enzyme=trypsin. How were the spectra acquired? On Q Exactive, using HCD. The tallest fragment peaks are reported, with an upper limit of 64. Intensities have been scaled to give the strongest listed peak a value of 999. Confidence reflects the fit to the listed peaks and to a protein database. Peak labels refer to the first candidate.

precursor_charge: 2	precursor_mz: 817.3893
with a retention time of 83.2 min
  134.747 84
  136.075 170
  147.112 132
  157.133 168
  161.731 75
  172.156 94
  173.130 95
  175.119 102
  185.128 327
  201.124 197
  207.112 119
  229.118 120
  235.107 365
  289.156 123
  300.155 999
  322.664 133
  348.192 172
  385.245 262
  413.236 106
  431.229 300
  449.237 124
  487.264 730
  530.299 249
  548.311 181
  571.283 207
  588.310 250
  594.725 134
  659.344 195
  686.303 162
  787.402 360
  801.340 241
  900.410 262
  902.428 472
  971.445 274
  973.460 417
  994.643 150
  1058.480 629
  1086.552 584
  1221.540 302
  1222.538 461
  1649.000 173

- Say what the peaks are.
  y1	147.112
y5	571.283
y6	686.303
y7	801.340
y8	900.410
y9	971.445
y10	1058.480
b2	185.128
b3	300.155
b4	413.236
b12	1221.540
a2	157.133
a4	385.245
imm(Y)	136.075

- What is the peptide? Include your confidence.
  ALDIYSAVDDASHEK (99%)
Looks chimeric with: AYLTVLADQATPTNR, 2+, precursor 817.43. Ions: y1 175.119, b2 235.107, b3 348.192, b4 449.237, y4 487.264, b5 548.311, y5 588.310, y6 659.344, y7 787.402, y8 902.428, y10 1086.552